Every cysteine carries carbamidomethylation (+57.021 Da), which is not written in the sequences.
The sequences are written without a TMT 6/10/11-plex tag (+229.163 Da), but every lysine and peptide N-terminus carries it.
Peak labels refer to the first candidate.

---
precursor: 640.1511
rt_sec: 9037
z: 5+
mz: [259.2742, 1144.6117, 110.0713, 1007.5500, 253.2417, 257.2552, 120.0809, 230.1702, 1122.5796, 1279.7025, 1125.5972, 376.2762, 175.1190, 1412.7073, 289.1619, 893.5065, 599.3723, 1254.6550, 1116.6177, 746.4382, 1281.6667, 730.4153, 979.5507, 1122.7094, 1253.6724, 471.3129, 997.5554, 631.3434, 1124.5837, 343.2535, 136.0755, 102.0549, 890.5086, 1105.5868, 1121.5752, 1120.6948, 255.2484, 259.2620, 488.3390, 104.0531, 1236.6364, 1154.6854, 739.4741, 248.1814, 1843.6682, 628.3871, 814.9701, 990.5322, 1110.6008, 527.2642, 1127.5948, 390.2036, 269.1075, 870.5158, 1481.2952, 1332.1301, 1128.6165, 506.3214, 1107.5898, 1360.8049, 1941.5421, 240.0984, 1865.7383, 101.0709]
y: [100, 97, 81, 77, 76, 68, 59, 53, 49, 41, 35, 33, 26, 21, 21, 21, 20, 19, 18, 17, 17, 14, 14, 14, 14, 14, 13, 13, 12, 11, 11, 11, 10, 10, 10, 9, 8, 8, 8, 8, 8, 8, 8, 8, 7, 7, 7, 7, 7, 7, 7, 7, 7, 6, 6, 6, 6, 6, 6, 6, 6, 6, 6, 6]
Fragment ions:
- 1144.6117: b7
- 110.0713: immonium H
- 1007.5500: b6
- 120.0809: immonium F
- 230.1702: intact tag
- 376.2762: y1
- 1412.7073: b9
- 893.5065: b5
- 599.3723: b3
- 1116.6177: a7
- 746.4382: b4
- 1281.6667: b8
- 979.5507: a6
- 1253.6724: a8
- 471.3129: b2
- 343.2535: b1
- 136.0755: immonium Y
- 102.0549: immonium E
- 104.0531: immonium M
- 1154.6854: y5
- 990.5322: b6-NH3
- 101.0709: immonium Q
Plausible peptides:
  LQQFFNHHMFILEQEEYKK - high, 99%
Molecular formula: C141[13C]12H229N32[15N]3O37S
Mass error: +1.3 ppm
Backbone bonds with an ion: 11 of 18
Precursor neutral mass: 3195.719 Da
Order not fixed by the main ion series: F10-Q14, E15-K18

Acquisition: The sample comes from Mytilus galloprovincialis. Sample conditions: run type: fraction series; material: gills; mixed conditions: control, solvent control (acetone) and TDCPP 10 µg/L at 7 and 28 days; extract: high pH reversed-phase peptide fraction; fraction: fraction 7. Digestion was done with trypsin. Data were collected on LTQ Orbitrap Elite.